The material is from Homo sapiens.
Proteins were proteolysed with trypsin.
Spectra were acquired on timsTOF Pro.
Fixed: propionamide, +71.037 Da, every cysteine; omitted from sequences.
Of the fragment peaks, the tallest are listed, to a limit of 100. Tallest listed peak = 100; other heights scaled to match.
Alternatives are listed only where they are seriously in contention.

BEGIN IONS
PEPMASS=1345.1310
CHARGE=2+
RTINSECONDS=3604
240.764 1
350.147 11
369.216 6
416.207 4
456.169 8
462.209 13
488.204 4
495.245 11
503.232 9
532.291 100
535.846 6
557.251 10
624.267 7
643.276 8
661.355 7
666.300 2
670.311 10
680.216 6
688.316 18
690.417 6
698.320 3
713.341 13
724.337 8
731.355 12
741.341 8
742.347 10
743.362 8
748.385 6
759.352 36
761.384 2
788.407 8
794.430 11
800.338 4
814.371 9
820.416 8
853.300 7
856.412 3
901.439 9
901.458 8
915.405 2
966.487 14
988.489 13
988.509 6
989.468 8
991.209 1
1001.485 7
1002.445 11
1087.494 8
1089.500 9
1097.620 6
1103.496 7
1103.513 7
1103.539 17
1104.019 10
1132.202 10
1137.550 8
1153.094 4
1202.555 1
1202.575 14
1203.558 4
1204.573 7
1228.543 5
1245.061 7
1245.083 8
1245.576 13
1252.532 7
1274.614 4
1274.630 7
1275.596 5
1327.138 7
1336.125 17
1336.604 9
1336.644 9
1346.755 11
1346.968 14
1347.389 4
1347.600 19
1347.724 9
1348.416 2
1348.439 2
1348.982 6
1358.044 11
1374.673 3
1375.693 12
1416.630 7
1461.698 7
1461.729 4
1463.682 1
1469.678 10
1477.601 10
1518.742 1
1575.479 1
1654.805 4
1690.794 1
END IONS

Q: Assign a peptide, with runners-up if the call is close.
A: TVSVEGDAPGSDLSTAVDSPGSQPPYR (99%)

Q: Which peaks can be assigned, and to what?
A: 532.291 -> y4 | 759.352 -> b8 | 688.316 -> b7 | 1336.125 -> precursor-H2O²⁺ | 1202.575 -> y11 | 1245.576 -> y25²⁺ iso1 | 988.489 -> y9 | 731.355 -> y14²⁺ | 1469.678 -> b16-H2O | 670.311 -> b7-H2O | 1087.494 -> y22²⁺ | 741.341 -> b8-H2O | 901.458 -> y8 | 1245.083 -> y25²⁺ | 1001.485 -> y20²⁺ | 1461.698 -> y14 | 1103.513 -> y10 | 369.216 -> b4-H2O | 856.412 -> b9 | 1374.673 -> y13

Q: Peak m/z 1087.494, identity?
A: The peak at m/z 1087.494 is assigned to y22²⁺, which represents the last 22 residues (GDAPGSDLSTAVDSPGSQPPYR), charge 2+.

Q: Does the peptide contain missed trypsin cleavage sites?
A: The peptide contains none.

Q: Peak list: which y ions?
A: y4, y8, y9, y10, y11, y13, y14, y20, y22 and y25.

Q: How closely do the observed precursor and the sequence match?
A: Theory gives m/z 1345.1330; the error is then -1.5 ppm.